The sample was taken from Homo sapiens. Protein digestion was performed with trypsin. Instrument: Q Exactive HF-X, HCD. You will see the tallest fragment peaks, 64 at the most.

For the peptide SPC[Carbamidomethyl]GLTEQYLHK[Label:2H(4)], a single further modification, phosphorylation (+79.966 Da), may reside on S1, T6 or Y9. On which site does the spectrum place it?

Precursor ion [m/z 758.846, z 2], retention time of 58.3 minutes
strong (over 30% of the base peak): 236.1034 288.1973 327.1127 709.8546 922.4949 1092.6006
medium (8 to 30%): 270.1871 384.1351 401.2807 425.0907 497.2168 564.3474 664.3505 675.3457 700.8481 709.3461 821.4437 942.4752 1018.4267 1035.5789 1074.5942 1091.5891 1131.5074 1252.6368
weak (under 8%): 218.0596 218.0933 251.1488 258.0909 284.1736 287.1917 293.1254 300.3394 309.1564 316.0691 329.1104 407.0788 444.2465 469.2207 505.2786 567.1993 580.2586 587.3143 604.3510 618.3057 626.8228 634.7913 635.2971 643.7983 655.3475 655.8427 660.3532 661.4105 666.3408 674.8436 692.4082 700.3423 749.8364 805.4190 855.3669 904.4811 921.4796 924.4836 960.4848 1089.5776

Looking at y11²⁺ at 675.3457, y7 at 922.4949 and y9 at 1092.6006, the match is with S1, not with T6. Ion(s) y11²⁺ at 675.3457, y7 at 922.4949 and y9 at 1092.6006: match for S1, no match for Y9. Answer: S1 (S[Phospho]PC[Carbamidomethyl]GLTEQYLHK[Label:2H(4)]).

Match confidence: 99%
Fragment ions:
288.1973 y2
401.2807 y3
564.3474 y4
692.4082 y5
821.4437 y6
922.4949 y7
1035.5789 y8
1092.6006 y9
1252.6368 y10
626.8228 y10²⁺
675.3457 y11²⁺
425.0907 b3
270.1871 y2-H2O
904.4811 y7-H2O
1074.5942 y9-H2O
618.3057 y10-NH3²⁺
666.3408 y11-H2O²⁺
327.1127 b3-H3PO4
407.0788 b3-H2O
384.1351 b4-H3PO4
497.2168 b5-H3PO4
855.3669 b8-H3PO4
1018.4267 b9-H3PO4
1131.5074 b10-H3PO4
634.7913 b11-H3PO4²⁺
709.8546 prec-H3PO4²⁺
749.8364 prec-H2O²⁺
218.0596 int. C[Carbamidomethyl]G
251.1488 int. LH
258.0909 int. PC[Carbamidomethyl]
635.2971 b11-H3PO4²⁺ iso1